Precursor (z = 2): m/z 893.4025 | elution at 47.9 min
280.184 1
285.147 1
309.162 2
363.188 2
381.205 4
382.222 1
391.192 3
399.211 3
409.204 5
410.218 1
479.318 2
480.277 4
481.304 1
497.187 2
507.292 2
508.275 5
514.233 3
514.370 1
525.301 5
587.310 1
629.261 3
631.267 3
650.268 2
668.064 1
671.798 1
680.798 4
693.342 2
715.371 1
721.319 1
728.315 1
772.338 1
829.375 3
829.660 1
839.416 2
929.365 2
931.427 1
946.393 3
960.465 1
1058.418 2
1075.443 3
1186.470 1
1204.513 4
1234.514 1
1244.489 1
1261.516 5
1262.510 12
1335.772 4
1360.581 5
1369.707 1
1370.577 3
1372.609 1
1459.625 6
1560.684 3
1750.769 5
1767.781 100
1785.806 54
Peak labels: 381.205 [y3-H2O]; 399.211 [y3]; 409.204 [b4-NH3]; 507.292 [b5-H2O]; 508.275 [b5-NH3]; 514.233 [y4]; 525.301 [b5]; 629.261 [y5]; 631.267 [y10²⁺]; 671.798 [y11-H2O²⁺]; 680.798 [y11²⁺]; 721.319 [y12-H2O²⁺]; 772.338 [y13-NH3²⁺]; 829.375 [y14²⁺]; 929.365 [y7-NH3]; 946.393 [y7]; 1058.418 [y8-NH3]; 1075.443 [y8]; 1186.470 [y9-H2O]; 1244.489 [y10-NH3]; 1261.516 [y10]; 1360.581 [y11]; 1370.577 [b12-NH3]; 1459.625 [y12]; 1560.684 [y13]; 1785.806 [precursor]
Candidates:
* QPTVVGEEW[Dioxidation]VDDHSR (prob. 0.90)
PTMs: dioxidation on W9 | Formula: C75H112N22O29 | Monoisotopic mass: 1784.7966 Da | Share of listed intensity explained: 44% | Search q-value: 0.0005 | Protein match: Cornulin (CRNN, Q9UBG3) | Residues whose order the peaks leave open: G6-E7, W9-V10, H13-R15

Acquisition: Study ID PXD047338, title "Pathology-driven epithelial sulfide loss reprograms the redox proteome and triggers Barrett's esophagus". This sample is of Homo sapiens origin. Sample details: material: esophageal biopsy. Proteolysis: trypsin. Data were collected on timsTOF Pro 2.